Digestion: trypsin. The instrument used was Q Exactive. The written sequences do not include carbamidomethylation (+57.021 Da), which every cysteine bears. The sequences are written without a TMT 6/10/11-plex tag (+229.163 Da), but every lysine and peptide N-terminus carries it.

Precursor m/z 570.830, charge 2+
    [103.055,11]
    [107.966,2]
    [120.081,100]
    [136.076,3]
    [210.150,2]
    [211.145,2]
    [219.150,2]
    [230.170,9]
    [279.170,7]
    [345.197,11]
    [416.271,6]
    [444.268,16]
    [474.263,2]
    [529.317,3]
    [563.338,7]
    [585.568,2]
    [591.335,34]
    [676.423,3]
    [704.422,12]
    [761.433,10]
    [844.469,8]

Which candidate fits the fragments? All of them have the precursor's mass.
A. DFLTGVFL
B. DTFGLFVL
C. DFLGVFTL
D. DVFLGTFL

D - DVFLGTFL.

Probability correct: 99%
Peak annotations: 120.081: immonium F, 230.170: cleaved tag, 279.170: y2, 345.197: b1, 416.271: a2, 444.268: b2, 563.338: a3, 591.335: b3, 676.423: a4, 704.422: b4, 761.433: b5, 844.469: b6-H2O